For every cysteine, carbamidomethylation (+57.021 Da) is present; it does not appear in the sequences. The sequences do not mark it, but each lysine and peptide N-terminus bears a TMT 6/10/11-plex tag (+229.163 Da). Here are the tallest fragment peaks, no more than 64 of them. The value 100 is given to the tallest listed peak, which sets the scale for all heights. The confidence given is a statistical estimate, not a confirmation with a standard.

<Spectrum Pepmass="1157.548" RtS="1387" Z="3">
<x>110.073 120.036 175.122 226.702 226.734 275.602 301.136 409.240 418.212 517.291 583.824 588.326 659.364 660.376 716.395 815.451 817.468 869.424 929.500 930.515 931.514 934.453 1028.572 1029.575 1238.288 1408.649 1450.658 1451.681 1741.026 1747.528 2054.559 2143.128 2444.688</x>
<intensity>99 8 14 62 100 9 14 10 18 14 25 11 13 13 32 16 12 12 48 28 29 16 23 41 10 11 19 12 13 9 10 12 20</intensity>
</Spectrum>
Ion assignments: y1 (175.122); y4 (418.212); b3 (517.291); b4 (588.326); b5 (659.364); b6 (716.395); b7 (815.451); b8 (929.500); b9 (1028.572); immonium H (110.073); b8 isotope (930.515); b8 2nd isotope (931.514)
Shortlist:
#1 DATAAGVNVHYYEDESAPTGTCGVCVVGGER | 0.90
PTMs: only the fixed ones
Intensity explained: 44%
Cleavages seen: 9 of 30
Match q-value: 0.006
Order not shown by the fragments: D1-T3, H10-V27, G28-E30

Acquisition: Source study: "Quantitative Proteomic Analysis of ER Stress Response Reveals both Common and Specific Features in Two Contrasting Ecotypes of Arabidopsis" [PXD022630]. The biological material was derived from Arabidopsis thaliana. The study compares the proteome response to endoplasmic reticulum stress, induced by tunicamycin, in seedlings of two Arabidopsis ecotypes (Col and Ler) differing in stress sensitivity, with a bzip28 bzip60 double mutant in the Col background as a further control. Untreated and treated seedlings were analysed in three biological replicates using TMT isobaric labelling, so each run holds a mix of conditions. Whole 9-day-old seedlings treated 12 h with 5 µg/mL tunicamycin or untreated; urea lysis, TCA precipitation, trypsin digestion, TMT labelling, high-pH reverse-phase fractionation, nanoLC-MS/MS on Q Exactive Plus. Recorded for this sample: material: whole seedlings. Proteins were digested with trypsin. The spectra were recorded with HCD fragmentation.